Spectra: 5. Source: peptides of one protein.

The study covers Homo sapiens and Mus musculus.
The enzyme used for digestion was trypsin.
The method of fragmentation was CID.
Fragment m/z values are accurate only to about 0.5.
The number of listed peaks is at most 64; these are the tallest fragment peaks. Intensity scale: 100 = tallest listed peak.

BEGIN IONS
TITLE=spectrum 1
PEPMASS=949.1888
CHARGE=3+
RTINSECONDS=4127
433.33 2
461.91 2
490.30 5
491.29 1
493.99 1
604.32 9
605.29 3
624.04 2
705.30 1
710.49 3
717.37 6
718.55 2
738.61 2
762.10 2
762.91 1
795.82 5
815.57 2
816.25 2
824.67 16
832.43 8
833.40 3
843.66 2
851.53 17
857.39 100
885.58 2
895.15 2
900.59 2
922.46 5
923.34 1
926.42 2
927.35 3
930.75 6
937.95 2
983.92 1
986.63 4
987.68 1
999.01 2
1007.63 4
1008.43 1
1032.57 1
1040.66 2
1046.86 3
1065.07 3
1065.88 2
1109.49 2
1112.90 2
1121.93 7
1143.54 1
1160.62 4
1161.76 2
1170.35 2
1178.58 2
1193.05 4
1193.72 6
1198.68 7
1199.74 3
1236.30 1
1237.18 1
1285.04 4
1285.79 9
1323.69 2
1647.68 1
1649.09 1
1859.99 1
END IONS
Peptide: YLPSPAK(tmt)PDPNLYNTLDLNGGK(tmt)
Probability: 99%
Runners-up: none
Fragment ions: 490.30 (y3), 491.29 (y3+i), 604.32 (y4), 605.29 (y4+i), 717.37 (y5), 718.55 (y5+i), 762.10 (b12(2+)), 795.82 (y18(3+)), 824.67 (y13(2+)), 832.43 (y6), 833.40 (y6+i), 843.66 (b13(2+)), 851.53 (y20-NH3(3+) or y20-H2O(3+)), 857.39 (y20(3+)), 895.15 (y21(3+)), 900.59 (b14(2+)), 930.75 (y15(2+)), 986.63 (b7), 987.68 (b7+i), 1007.63 (b16(2+)), 1065.07 (b17(2+)), 1121.93 (b18(2+)), 1160.62 (y9), 1161.76 (y9+i), 1193.05 (y18(2+)), 1198.68 (b9), 1199.74 (b9+i), 1285.04 (y20(2+)), 1859.99 (y15)

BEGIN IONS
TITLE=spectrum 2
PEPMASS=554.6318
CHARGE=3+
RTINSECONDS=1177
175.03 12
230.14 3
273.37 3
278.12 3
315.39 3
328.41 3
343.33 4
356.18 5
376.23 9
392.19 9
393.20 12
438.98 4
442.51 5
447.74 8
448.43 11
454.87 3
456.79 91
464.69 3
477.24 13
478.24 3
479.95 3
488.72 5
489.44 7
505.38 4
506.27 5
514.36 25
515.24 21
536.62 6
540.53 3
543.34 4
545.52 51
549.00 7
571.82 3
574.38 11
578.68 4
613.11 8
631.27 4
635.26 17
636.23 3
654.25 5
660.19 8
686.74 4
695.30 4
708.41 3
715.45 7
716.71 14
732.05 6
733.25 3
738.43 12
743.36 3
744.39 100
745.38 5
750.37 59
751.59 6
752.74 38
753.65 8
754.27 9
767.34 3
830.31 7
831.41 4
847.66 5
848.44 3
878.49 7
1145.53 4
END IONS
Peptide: (tmt)-IYEDQIRPQDR
Probability: 99%
Runners-up: none
Fragment ions: 175.03 (y1), 393.20 (y6(2+)), 447.74 (y7-H2O(2+)), 456.79 (y7(2+)), 506.27 (b2), 514.36 (y8(2+)), 574.38 (b7(2+)), 578.68 (y9(2+)), 635.26 (b3), 636.23 (b3+i), 660.19 (y10(2+)), 744.39 (b10(2+)), 750.37 (b4), 878.49 (b5)

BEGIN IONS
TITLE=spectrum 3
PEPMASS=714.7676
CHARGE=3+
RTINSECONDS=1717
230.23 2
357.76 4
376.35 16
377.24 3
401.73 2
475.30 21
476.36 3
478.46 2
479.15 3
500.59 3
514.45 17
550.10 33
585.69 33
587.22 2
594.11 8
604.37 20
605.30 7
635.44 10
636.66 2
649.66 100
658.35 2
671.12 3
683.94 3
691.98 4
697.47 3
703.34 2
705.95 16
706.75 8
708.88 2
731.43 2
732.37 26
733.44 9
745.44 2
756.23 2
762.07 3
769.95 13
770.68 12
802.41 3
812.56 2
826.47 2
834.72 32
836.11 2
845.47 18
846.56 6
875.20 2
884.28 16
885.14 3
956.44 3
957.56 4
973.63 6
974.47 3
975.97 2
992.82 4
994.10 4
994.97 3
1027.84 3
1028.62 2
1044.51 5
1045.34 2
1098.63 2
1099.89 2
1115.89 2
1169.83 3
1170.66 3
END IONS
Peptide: (tmt)-K(tmt)ASGPGAAAQIQEVK(tmt)
Probability: 99%
Runners-up: none
Fragment ions: 376.35 (y1), 377.24 (y1+i), 475.30 (y2), 476.36 (y2+i), 514.45 (b7(2+)), 550.10 (b8(2+)), 585.69 (b9(2+)), 604.37 (y3), 605.30 (y3+i), 649.66 (b10(2+)), 705.95 (b11(2+)), 732.37 (y4), 733.44 (y4+i), 745.44 (b3), 769.95 (b12(2+)), 802.41 (b4), 834.72 (b13(2+)), 845.47 (y5), 846.56 (y5+i), 884.28 (b14(2+)), 973.63 (y6), 974.47 (y6+i), 1044.51 (y7), 1045.34 (y7+i), 1098.63 (b8)

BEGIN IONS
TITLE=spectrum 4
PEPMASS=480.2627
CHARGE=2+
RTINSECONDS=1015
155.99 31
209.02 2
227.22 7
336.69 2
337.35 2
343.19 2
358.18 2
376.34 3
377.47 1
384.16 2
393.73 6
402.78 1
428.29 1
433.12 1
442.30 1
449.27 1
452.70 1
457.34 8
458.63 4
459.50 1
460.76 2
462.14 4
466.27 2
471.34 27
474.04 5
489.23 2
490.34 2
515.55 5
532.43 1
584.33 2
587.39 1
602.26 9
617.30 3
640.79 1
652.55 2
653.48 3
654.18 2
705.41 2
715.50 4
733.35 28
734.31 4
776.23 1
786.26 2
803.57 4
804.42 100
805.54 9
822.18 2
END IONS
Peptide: (tmt)-ITASMAH
Probability: 98%
Runners-up: none
Fragment ions: 155.99 (y1), 227.22 (y2), 343.19 (b1), 358.18 (y3), 471.34 (precursor-H2O(2+)), 602.26 (b4), 617.30 (y6), 715.50 (b5-H2O), 733.35 (b5), 734.31 (b5+i), 804.42 (b6), 805.54 (b6+i)

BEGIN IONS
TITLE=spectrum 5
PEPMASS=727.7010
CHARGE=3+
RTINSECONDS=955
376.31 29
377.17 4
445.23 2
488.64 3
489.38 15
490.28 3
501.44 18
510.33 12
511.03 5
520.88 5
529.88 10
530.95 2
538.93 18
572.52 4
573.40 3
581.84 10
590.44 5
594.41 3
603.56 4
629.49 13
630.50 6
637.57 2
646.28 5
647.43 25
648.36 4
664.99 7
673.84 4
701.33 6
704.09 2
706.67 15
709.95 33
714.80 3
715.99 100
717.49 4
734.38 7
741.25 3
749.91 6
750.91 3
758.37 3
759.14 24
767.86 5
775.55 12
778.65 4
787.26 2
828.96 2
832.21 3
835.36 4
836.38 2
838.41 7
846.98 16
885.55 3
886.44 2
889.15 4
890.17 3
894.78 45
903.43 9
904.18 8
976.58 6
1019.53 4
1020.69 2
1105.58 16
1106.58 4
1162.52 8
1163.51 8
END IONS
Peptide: (tmt)-C(cam)GQAEGGSEGPSTSGTLK(tmt)
Probability: 99%
Runners-up: none
Fragment ions: 376.31 (y1), 377.17 (y1+i), 489.38 (y2), 490.28 (y2+i), 510.33 (y8(2+)), 529.88 (y9-H2O(2+)), 538.93 (y9(2+)), 581.84 (b10(2+)), 590.44 (y3), 603.56 (y10(2+)), 629.49 (y4-H2O), 630.50 (y4-H2O+i), 646.28 (b4), 647.43 (y4), 648.36 (y4+i), 673.84 (b12(2+)), 704.09 (y13(2+)), 717.49 (y5-NH3), 734.38 (y5), 758.37 (b5-NH3), 759.14 (b14-H2O(2+)), 775.55 (b5), 846.98 (b16(2+)), 894.78 (b17-H2O(2+)), 903.43 (b17(2+)), 976.58 (b8), 1019.53 (y8), 1020.69 (y8+i), 1105.58 (b9), 1106.58 (b9+i), 1162.52 (b10)

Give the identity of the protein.
Band 3 anion transport protein (Slc4a1, P04919, Mus musculus).

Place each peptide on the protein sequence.
IYEDQIRPQDR (154-164), CGQAEGGSEGPSTSGTLK (215-232), ITASMAH (309-315), YLPSPAKPDPNLYNTLDLNGGK (360-381), KASGPGAAAQIQEVK (761-775).

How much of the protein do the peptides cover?
Sequence coverage is 8% (73 of 929 residues).